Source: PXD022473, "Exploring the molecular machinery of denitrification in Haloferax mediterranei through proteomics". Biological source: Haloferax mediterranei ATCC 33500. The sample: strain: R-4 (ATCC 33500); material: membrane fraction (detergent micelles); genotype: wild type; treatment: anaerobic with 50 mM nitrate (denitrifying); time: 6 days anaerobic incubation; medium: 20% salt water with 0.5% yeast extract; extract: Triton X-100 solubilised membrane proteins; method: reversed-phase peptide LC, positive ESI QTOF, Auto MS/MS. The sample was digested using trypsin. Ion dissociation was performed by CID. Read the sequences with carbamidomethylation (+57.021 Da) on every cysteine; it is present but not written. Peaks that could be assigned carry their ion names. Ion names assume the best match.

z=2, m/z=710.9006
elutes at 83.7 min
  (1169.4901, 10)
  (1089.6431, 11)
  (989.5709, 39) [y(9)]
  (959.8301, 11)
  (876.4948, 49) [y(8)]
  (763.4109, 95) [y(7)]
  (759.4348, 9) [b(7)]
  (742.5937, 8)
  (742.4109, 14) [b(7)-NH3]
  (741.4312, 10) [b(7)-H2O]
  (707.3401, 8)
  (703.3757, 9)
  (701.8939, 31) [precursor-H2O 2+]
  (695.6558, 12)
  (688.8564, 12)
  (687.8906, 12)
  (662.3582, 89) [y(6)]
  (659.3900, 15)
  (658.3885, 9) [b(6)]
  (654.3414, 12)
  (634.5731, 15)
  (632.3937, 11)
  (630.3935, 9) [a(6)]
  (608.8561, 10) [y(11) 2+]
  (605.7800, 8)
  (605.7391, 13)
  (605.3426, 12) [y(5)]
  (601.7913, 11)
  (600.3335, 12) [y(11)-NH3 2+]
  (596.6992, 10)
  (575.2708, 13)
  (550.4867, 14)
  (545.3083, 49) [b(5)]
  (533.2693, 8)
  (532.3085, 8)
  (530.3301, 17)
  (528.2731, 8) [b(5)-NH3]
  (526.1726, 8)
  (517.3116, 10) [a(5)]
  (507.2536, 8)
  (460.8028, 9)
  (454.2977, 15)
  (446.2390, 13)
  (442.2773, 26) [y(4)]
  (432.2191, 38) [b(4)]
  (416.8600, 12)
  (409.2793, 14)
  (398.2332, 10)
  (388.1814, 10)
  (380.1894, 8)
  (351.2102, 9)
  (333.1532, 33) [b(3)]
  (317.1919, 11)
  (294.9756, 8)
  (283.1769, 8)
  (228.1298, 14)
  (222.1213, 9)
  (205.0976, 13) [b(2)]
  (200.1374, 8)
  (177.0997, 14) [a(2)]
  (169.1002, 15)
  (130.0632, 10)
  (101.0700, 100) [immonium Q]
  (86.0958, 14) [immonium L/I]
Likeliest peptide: GFQVLLTGYPAVR
Estimated probability: 99%
Molecular formula: C67H105N17O17
Theoretical neutral mass: 1419.7874 Da
Precursor mass error: -0.6 ppm
Bond coverage: 8 of 12
Protein: FAD-dependent oxidoreductase (crtI, I3R2P9)
Position in protein: 55-67
Species: Haloferax mediterranei
Precursor neutral mass: 1419.787 Da